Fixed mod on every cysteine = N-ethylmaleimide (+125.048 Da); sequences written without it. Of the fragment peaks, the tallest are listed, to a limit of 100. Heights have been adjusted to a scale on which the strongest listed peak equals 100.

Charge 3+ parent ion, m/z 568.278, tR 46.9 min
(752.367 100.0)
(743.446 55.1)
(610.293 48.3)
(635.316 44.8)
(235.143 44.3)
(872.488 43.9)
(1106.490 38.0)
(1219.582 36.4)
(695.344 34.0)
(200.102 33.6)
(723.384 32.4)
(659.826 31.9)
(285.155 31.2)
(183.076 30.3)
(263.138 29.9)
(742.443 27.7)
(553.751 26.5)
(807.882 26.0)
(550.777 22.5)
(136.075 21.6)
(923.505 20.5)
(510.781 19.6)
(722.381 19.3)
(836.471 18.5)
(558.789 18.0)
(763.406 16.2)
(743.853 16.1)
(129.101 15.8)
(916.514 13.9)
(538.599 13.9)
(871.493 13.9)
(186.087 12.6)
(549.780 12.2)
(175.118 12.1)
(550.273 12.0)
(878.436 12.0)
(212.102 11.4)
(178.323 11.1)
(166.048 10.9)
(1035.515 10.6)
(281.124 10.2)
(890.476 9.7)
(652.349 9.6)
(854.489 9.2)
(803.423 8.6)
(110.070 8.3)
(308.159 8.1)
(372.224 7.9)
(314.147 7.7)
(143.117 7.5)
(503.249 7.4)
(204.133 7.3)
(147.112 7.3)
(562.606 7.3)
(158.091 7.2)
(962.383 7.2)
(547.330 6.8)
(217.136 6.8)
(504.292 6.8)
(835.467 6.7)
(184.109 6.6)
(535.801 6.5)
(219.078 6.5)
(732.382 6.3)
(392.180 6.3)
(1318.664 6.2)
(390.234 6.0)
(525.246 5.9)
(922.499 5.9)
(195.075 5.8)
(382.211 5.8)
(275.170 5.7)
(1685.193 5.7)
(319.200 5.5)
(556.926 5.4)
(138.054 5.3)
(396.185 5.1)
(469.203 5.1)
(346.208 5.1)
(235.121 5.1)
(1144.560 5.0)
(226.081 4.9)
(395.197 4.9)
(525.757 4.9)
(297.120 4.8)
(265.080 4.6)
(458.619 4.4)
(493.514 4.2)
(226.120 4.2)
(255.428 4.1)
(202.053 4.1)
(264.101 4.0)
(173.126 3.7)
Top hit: AQNAVICDKPTFDR (confidence 99%)
Theoretical neutral mass: 1701.8145 Da; Intensity explained: 42%; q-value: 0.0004; Precursor neutral mass: 1701.812 Da
Ion assignments: 175.118 (y1 +R), 635.316 (y5), 763.406 (y6 +K), 382.211 (y6++), 878.436 (y7 +D), 1106.490 (y8 +C), 553.751 (y8++), 1219.582 (y9 +I), 610.293 (y9++), 1318.664 (y10 +V), 659.826 (y10++), 695.344 (y11++ +A), 752.367 (y12++ +N), 200.102 (b2 +AQ), 314.147 (b3 +N), 158.091 (y1-NH3), 743.853 (y12-NH3++), 807.882 (y13-NH3++), 183.076 (b2-NH3), 297.120 (b3-NH3), 525.757 (b9-H2O++), 562.606 (precursor-NH3+++), 285.155 (internal NAV)

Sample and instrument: Species listed for the study: Yarrowia lipolytica and Rhodotorula toruloides. Sample details: strain: IFO0880; material: cells; method: label-free data-dependent acquisition, Orbitrap Fusion Lumos. Proteins were proteolysed with trypsin. Fragmentation method: HCD.